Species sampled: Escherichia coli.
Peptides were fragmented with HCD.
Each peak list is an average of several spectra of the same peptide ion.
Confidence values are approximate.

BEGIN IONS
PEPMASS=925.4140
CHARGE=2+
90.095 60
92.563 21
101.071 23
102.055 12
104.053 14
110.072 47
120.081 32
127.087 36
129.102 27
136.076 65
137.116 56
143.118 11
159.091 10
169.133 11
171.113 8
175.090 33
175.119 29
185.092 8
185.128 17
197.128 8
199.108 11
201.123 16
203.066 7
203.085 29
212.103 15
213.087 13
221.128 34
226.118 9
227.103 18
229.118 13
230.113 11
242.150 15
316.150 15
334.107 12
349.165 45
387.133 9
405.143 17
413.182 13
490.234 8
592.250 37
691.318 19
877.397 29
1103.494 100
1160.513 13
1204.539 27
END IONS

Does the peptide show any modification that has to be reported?
The answer is no.

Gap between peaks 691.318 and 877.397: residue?
The difference is 186.079, which corresponds to tryptophan (W), residue mass 186.079.

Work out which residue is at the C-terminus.
R (arginine).

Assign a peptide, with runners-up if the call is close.
AMSDLQTPEWVGADCAR
Estimated confidence: confident
Alternative assignments: none found

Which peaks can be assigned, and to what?
y1 at 175.119, y3 at 349.165, y6 at 592.250, y7 at 691.318, y8 at 877.397, y10 at 1103.494, y11 at 1204.539, b2 at 203.085, b4 at 405.143, b4-H2O at 387.133, a2 at 175.090, int(SDL) at 316.150, int(MSD) at 334.107, int(PEW) at 413.182, immonium Q at 101.071, immonium E at 102.055, immonium M at 104.053, immonium W at 159.091